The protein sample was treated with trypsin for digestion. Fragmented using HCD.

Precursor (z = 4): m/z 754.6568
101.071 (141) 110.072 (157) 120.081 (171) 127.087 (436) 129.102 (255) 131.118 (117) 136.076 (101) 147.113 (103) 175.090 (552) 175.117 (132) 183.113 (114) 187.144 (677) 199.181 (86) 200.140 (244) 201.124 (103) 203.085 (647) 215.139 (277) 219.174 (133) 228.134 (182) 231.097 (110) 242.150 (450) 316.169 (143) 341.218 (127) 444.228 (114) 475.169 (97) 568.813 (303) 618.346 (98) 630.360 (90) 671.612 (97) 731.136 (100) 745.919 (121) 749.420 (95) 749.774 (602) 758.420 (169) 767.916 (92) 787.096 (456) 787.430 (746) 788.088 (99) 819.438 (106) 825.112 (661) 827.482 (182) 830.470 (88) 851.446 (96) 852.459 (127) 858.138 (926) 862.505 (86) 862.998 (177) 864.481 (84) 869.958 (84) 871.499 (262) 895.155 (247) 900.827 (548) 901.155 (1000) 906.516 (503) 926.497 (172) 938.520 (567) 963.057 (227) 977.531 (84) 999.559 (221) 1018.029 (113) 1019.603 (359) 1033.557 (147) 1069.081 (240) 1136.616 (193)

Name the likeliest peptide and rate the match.
AMLQVNPEERLSIAEVVHQLQEIAAAR - 0.99

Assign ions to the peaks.
imm(Q) 101.071; imm(H) 110.072; a2 175.090; y1 175.117; b2 203.085; b3 316.169; int(LQV) 341.218; b4 444.228; y10++ 568.813; y11++ 618.346; y6 630.360; y7 758.420; y14++ 767.916; y21+++ 787.096; y21+++ isotope 787.430; y22+++ 825.112; y23+++ 858.138; y8 871.499; y24+++ 900.827; y24+++ isotope 901.155; y25+++ 938.520; y9 999.559; y10 1136.616

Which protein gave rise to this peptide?
Cyclin-G-associated kinase (GAK, O14976), residues 294 to 320.